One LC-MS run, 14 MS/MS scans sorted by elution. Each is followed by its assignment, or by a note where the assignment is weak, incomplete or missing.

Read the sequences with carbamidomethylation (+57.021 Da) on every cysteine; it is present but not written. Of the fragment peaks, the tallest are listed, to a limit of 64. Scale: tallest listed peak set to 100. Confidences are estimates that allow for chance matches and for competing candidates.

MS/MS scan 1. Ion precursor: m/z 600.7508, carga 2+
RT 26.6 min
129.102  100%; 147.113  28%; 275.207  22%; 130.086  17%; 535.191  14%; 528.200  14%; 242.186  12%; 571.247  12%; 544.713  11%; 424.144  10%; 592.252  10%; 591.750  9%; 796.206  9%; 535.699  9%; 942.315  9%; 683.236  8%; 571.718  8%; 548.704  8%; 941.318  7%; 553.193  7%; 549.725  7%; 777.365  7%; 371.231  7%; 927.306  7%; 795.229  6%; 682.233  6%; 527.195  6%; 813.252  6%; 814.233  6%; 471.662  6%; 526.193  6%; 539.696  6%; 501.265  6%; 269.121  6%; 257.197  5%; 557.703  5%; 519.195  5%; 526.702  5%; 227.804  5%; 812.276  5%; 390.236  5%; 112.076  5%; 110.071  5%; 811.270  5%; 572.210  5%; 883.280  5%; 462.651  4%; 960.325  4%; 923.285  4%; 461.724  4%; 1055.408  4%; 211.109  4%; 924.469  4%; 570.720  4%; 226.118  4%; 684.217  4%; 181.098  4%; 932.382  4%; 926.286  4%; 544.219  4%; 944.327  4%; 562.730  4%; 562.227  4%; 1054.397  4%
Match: LKEEEEDKK, carrying an iron(III) ion in place of three protons (+52.911 Da) at an undetermined site
Confidence: 0.90
What each peak is:
129.102  y1-18
130.086  y1-17
147.113  y1
242.186  b2
257.197  y2-18
275.207  y2
390.236  y3
424.144  b3
501.265  y4-18
519.195  b8-17^2+
535.699  y8-17^2+
544.219  y8^2+
553.193  b4
591.750  precursor-18^2+
592.252  precursor-18^2+ M+1
682.233  b5
777.365  y6
811.270  b6
926.286  b7
941.318  y7-18
1054.397  b8
1055.408  b8 M+1

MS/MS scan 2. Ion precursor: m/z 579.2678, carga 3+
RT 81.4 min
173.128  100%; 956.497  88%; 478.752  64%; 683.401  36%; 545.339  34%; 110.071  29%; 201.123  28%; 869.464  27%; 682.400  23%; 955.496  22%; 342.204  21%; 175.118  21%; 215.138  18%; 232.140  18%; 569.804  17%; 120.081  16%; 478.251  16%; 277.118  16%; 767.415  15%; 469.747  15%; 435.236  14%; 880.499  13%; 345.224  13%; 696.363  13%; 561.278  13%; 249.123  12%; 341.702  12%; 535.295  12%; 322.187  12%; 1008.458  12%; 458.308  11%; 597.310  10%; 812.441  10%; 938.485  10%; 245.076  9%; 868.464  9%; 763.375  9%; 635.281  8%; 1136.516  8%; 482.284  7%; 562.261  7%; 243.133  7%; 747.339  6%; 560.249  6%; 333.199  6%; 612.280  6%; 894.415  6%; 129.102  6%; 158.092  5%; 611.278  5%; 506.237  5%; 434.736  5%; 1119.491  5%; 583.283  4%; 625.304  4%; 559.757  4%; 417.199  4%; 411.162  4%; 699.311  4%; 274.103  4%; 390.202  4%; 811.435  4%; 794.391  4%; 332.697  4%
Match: LQ[+0.9840]DEIQNMKEEMAR
Confidence: 0.90
Backbone bonds with an ion: 9 of 13
What each peak is:
158.092  y1-17
175.118  y1
215.138  a2
243.133  b2
506.237  y4
559.757  y9-18^2+
560.249  y9-17^2+
625.304  y10^2+
635.281  y5
747.339  y12^2+
763.375  y6
894.415  y7
1008.458  y8
1119.491  y9-17
1136.516  y9

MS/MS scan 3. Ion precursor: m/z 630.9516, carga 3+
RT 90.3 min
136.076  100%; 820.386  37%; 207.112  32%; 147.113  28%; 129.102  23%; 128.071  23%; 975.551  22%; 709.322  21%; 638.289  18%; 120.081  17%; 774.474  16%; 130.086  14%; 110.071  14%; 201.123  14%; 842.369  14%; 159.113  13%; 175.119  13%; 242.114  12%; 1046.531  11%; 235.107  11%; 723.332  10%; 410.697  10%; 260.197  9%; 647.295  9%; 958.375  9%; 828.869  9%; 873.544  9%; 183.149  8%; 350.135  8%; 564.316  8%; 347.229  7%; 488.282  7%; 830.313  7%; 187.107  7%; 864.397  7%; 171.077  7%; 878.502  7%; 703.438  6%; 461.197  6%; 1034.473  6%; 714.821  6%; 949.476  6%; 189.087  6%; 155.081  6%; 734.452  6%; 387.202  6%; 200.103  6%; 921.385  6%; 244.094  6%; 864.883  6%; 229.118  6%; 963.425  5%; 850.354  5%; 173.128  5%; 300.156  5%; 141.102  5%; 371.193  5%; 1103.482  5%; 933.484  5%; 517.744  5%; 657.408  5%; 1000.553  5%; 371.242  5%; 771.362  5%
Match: YADLTEDQLPSCESLK + a sodium ion in place of a proton (+21.982 Da) (site open)
Confidence: 0.90
What each peak is:
129.102  y1-18
130.086  y1-17
136.076  imm. Y
147.113  y1
173.128  internal-SL-28
201.123  internal-SL
207.112  a2
229.118  internal-DL
235.107  b2
260.197  y2
300.156  internal-ADL
347.229  y3
350.135  b3
410.697  y7^2+
714.821  y12^2+
723.332  y6
771.362  y13^2+
820.386  y7
828.869  y14^2+
830.313  b7
864.397  y15^2+
933.484  y8
958.375  b8

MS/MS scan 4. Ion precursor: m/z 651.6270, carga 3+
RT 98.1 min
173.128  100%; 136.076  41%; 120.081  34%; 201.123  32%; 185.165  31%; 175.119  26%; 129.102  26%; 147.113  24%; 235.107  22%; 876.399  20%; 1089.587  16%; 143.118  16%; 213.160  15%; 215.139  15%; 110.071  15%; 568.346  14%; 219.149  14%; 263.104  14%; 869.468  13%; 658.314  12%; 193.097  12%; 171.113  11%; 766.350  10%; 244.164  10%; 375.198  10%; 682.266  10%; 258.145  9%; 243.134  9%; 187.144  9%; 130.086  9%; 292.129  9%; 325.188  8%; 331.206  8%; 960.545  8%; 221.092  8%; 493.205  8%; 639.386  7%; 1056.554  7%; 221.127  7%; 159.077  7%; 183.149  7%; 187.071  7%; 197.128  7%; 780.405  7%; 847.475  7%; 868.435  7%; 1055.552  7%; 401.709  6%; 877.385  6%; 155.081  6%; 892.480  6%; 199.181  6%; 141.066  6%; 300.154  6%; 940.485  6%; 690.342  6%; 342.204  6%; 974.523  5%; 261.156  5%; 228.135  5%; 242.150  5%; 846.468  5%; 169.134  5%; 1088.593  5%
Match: SLGYAYVNFQQPADAER, carrying an aluminium ion in place of three protons (+23.958 Da) at an undetermined site
Confidence: 0.40
Other contenders: another sequence or form 0.60
What each peak is:
120.081  imm. F
136.076  imm. Y
173.128  a2
175.119  y1
201.123  b2
258.145  b3
292.129  internal-GYA
375.198  y3

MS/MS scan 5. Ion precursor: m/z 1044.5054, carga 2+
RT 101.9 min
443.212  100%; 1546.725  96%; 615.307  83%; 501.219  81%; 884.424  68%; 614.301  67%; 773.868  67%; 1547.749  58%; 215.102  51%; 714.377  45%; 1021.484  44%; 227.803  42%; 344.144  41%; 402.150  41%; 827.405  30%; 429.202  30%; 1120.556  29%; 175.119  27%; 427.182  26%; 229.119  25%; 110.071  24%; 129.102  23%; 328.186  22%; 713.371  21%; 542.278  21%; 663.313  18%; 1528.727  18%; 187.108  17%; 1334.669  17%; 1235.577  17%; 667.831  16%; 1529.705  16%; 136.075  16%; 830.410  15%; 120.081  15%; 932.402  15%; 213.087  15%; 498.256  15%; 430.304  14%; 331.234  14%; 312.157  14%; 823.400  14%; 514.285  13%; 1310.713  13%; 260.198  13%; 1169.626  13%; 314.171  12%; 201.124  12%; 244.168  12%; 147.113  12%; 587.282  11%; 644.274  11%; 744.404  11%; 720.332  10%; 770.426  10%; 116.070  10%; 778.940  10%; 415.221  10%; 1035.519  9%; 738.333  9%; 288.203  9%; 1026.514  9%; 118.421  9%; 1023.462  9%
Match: VDIDVPDVDVHGPDW[+31.9898]HLK
Confidence: 0.85
Other contenders: another sequence or form 0.15
Backbone bonds with an ion: 12 of 17
What each peak is:
110.071  imm. H
129.102  y1-18
147.113  y1
187.108  a2
201.124  internal-DI-28
213.087  internal-PD
215.102  b2
229.119  internal-DI
260.198  y2
312.157  internal-DVP
314.171  internal-VDV
328.186  b3
344.144  internal-DID
415.221  a4
427.182  internal-DVPD
443.212  b4
514.285  a5
542.278  b5
663.313  internal-PDVDVH
667.831  y11^2+
773.868  y13^2+
823.400  y14^2+
827.405  y6
884.424  y7
1021.484  y8
1120.556  y9
1235.577  y10
1528.727  y13-18
1529.705  y13-17
1546.725  y13

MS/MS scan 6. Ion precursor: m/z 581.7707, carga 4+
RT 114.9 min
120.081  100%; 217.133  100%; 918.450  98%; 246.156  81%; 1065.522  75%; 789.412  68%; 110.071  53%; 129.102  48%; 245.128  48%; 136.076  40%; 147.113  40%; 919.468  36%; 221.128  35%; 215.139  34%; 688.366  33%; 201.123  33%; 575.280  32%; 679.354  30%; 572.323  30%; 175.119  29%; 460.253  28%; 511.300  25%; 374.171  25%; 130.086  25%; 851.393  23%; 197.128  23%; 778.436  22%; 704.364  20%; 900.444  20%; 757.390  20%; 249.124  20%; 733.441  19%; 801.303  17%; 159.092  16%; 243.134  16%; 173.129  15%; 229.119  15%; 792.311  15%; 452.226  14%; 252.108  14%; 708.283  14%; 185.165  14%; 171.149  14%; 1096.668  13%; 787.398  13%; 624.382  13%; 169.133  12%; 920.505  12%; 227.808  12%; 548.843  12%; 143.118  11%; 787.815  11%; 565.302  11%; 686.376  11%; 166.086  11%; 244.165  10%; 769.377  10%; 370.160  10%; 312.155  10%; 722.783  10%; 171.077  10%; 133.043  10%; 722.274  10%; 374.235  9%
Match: VEDMAELTCLNEASVLHNLK and a potassium ion in place of a proton (+37.956 Da), position not fixed by the fragments
Confidence: 0.40
Other contenders: another sequence or form 0.60
What each peak is:
110.071  imm. H
129.102  y1-18
130.086  y1-17
133.043  imm. C(cam)
147.113  y1
201.123  a2
229.119  b2
374.235  y3
511.300  y4
624.382  y5

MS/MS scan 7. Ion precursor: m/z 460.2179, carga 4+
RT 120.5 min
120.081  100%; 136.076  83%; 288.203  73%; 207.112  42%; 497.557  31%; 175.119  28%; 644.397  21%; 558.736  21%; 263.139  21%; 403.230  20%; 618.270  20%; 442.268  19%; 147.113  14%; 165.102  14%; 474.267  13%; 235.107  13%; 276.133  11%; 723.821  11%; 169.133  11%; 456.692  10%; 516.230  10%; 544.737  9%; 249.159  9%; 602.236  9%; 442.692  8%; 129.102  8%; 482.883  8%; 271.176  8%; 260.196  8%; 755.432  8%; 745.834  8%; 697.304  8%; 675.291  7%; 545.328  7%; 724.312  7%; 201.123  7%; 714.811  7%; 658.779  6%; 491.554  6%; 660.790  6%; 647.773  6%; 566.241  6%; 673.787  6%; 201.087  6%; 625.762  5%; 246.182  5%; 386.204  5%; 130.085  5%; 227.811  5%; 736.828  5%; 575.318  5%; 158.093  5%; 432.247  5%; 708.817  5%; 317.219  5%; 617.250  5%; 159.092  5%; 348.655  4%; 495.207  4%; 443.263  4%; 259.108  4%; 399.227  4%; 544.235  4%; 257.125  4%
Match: AYLPVNESFGFTADLR and a potassium ion in place of a proton (+37.956 Da), position not fixed by the fragments
Confidence: 0.90
What each peak is:
120.081  imm. F
136.076  imm. Y
158.093  y1-17
175.119  y1
207.112  a2
235.107  b2
271.176  y2-17
288.203  y2
386.204  y3-17
403.230  y3
474.267  y4
575.318  y5
647.773  y11^2+
697.304  y12^2+
736.828  y13-18^2+
745.834  y13^2+

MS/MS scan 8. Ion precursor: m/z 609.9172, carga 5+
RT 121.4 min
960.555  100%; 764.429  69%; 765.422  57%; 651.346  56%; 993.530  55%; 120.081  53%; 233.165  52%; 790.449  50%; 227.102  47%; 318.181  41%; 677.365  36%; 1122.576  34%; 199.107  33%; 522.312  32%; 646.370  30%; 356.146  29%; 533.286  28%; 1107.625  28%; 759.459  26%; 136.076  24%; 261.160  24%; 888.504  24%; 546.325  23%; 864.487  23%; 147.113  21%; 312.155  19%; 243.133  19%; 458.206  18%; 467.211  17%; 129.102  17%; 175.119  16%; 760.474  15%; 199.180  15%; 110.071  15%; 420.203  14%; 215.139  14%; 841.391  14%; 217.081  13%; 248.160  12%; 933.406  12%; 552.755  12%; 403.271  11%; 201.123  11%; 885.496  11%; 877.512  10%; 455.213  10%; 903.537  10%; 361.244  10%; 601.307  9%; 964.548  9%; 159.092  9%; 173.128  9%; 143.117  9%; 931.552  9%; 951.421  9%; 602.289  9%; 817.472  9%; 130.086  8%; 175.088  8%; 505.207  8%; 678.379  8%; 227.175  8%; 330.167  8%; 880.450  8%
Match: GNVSGPLGAVCHTGQDGDPRLPTSVLVLTK
Confidence: 0.25
Other contenders: another sequence or form 0.75
What each peak is:
110.071  imm. H
129.102  y1-18
130.086  y1-17
147.113  y1
248.160  y2
361.244  y3

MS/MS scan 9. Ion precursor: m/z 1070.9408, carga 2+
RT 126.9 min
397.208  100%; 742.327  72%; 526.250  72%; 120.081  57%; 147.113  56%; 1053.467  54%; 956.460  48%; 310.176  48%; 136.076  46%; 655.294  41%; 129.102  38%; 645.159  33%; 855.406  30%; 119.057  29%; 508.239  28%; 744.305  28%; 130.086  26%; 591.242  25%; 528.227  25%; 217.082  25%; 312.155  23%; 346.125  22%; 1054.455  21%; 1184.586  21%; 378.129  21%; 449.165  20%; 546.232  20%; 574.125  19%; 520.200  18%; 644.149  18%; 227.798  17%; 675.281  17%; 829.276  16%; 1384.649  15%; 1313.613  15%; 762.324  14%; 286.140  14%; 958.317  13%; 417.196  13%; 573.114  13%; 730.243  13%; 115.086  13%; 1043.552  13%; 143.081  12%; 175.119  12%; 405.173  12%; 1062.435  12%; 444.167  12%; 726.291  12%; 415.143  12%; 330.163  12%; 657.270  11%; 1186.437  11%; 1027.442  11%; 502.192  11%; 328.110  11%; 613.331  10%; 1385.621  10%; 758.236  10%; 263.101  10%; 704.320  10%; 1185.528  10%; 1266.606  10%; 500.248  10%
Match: AAFDDAIAELDTLSEESYK with an iron(III) ion in place of three protons (+52.911 Da); the site is not settled
Confidence: 0.90
What each peak is:
115.086  a2
120.081  imm. F
129.102  y1-18
130.086  y1-17
136.076  imm. Y
143.081  b2
147.113  y1
217.082  internal-DT
263.101  internal-FD
310.176  y2
346.125  internal-SEE
397.208  y3
405.173  b4
417.196  internal-DTLS
508.239  y4-18
526.250  y4
573.114  b5
644.149  b6
655.294  y5
742.327  y6
855.406  y7
956.460  y8
1053.467  y9-18
1054.455  y9-17
1062.435  precursor-17^2+
1313.613  y11
1384.649  y12

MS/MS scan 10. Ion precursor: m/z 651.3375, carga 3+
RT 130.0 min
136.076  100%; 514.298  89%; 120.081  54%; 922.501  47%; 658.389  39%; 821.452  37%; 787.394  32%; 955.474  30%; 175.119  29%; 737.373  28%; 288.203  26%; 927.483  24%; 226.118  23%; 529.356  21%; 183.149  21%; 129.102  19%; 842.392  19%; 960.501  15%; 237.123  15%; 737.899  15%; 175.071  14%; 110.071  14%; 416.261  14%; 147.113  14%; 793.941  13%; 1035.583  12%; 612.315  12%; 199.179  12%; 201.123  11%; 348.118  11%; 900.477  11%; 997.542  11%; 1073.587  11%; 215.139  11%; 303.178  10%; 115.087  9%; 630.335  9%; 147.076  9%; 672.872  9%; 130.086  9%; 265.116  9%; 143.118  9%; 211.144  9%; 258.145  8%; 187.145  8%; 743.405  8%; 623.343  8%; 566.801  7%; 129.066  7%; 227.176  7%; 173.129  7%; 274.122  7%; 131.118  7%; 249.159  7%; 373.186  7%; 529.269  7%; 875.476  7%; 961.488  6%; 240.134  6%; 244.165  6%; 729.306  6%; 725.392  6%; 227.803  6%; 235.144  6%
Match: DSYIEVLLPLGTDPELR with a sodium ion in place of a proton (+21.982 Da) (unlocalised)
Confidence: 0.90
What each peak is:
136.076  imm. Y
175.071  a2
175.119  y1
288.203  y2
348.118  b3-18
514.298  y4
729.306  b6
787.394  y7
793.941  y14^2+
842.392  b7
875.476  y15^2+
900.477  y8
927.483  a8
955.474  b8

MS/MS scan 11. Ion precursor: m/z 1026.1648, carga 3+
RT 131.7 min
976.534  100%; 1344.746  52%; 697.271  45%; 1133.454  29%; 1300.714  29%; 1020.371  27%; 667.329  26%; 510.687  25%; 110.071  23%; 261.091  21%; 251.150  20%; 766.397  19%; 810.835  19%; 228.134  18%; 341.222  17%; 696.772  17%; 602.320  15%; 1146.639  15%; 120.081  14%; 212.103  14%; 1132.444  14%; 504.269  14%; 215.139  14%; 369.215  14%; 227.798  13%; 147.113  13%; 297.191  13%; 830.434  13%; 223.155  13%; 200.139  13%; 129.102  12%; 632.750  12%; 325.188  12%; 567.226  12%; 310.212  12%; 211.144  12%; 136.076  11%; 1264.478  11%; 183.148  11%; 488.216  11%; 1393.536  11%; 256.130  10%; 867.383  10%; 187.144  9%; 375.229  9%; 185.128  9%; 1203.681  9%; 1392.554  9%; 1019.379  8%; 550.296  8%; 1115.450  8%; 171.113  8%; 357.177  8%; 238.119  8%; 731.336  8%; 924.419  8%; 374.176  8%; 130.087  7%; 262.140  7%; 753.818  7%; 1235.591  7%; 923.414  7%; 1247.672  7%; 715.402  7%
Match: HLEGLSEEAIMELNLPTGIPIVYELDK with an iron(III) ion in place of three protons (+52.911 Da) (unlocalised)
Confidence: 0.90
What each peak is:
110.071  imm. H
129.102  y1-18
130.087  y1-17
136.076  imm. Y
147.113  y1
223.155  a2
238.119  internal-PTG-18
251.150  b2
256.130  internal-PTG
262.140  y2
310.212  internal-PIV
325.188  internal-NLP
357.177  internal-ELN
369.215  internal-LPTG
374.176  internal-IME
375.229  y3
488.216  internal-MELN
504.269  y4
550.296  b5
602.320  internal-PIVYE
667.329  y5
696.772  b12^2+
715.402  internal-PIVYEL
766.397  y6
976.534  y8
1019.379  b9
1132.444  b10
1146.639  y10
1247.672  y11
1344.746  y12
1392.554  b12

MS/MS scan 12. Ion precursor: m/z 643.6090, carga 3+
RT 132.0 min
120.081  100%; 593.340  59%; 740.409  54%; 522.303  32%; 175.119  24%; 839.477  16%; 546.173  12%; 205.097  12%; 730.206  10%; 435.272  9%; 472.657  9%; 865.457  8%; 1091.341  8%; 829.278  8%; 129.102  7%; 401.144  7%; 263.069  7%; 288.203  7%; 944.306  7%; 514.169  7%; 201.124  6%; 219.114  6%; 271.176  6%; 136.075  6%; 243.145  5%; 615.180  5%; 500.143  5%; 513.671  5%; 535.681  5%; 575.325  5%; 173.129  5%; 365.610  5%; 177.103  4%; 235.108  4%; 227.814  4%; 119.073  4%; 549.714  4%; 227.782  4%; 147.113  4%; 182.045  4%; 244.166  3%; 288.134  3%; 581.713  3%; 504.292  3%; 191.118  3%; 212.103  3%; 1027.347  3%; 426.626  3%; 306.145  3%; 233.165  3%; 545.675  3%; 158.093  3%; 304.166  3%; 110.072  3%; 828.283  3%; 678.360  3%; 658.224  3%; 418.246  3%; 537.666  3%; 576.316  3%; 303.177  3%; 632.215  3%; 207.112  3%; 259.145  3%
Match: FGVEQDVDM[+15.9949]VFASFIR plus an iron(III) ion in place of three protons (+52.911 Da), site not determined
Confidence: 0.90
What each peak is:
120.081  imm. F
158.093  y1-17
175.119  y1
177.103  a2
191.118  internal-FA-28
205.097  b2
207.112  internal-SF-28
219.114  internal-FA
235.108  internal-SF
263.069  internal-DM[+15.9949]
271.176  y2-17
288.134  internal-FAS-18
288.203  y2
304.166  b3
306.145  internal-FAS
418.246  y3-17
435.272  y3
504.292  y4-18
522.303  y4
575.325  y5-18
576.316  y5-17
593.340  y5
740.409  y6
839.477  y7

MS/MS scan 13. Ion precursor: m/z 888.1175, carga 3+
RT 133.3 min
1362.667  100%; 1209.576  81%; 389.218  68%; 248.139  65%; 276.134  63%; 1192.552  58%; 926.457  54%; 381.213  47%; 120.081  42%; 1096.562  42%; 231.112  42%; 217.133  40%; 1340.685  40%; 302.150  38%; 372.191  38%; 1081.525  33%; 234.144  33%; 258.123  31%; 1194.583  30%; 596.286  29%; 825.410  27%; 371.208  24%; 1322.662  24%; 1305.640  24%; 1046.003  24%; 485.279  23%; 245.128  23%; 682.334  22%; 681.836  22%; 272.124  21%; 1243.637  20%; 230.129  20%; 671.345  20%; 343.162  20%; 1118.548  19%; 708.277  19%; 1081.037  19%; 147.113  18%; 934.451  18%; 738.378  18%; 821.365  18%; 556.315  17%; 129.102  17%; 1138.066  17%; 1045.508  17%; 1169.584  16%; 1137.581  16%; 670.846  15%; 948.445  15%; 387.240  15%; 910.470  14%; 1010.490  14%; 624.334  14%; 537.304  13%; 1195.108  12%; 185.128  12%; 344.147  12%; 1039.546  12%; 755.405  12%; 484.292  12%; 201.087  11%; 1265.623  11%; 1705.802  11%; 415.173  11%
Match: QFLLAAEAIDDIPFGITSNSGVFSK with a sodium ion in place of a proton (+21.982 Da); the site is not settled
Confidence: 0.90
What each peak is:
120.081  imm. F
129.102  y1-18
147.113  y1
185.128  internal-LA
201.087  internal-AE
217.133  internal-PF-28
234.144  y2
245.128  internal-PF
248.139  a2
258.123  b2-18
272.124  internal-AAE
276.134  b2
302.150  internal-PFG
343.162  internal-AAEA
371.208  b3-18
372.191  b3-17
381.213  y3
389.218  b3
484.292  b4-18
485.279  b4-17
537.304  y5
556.315  b5-17
624.334  y6
670.846  y13^2+
671.345  y13^2+ M+1
738.378  y7
755.405  b7-18
825.410  y8
926.457  y9
1039.546  y10
1045.508  y20^2+
1046.003  y20^2+ M+1
1096.562  y11
1192.552  b11-17
1209.576  b11
1243.637  y12
1305.640  b12-17
1322.662  b12
1340.685  y13
1705.802  y16

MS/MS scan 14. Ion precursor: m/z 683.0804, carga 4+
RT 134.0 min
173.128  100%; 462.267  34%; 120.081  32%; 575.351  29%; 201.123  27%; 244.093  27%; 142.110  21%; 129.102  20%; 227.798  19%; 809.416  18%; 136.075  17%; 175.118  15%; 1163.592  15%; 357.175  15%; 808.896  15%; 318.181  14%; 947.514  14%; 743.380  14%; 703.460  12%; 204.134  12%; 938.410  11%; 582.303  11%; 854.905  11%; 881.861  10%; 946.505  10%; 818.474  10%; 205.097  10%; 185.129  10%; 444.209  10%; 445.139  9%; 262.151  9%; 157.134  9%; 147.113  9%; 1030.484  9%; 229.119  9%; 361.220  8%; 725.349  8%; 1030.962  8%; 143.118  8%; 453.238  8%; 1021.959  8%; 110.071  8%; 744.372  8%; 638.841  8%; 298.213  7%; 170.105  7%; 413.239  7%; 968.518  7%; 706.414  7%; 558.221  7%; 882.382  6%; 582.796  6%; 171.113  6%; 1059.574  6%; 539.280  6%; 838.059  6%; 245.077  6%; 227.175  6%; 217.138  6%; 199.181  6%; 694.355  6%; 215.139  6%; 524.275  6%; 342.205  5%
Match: SLQDIIAILGM[+15.9949]DELSEEDKLTVSR with a calcium ion in place of two protons (+37.947 Da) (unlocalised)
Confidence: 0.90
What each peak is:
143.118  internal-LG-28
157.134  internal-IA-28
171.113  internal-LG
173.128  a2
175.118  y1
185.129  internal-IA
199.181  internal-II-28
201.123  b2
215.139  internal-LT
227.175  internal-II
229.119  internal-DI
244.093  internal-QD
245.077  internal-ED
262.151  y2
298.213  internal-IIA
342.205  internal-DII
357.175  internal-LQD
361.220  y3
413.239  internal-DIIA
444.209  b4
462.267  y4
539.280  b5-18
575.351  y5
582.303  y10^2+
638.841  y11^2+
694.355  y12-18^2+
818.474  y7
947.514  y8
1021.959  y18-17^2+
1030.484  y18^2+
1163.592  y10

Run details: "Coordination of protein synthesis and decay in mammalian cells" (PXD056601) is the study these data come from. The sample was prepared from Mus musculus. Digestion: trypsin. Run on Orbitrap Exploris 480, fragmented with HCD.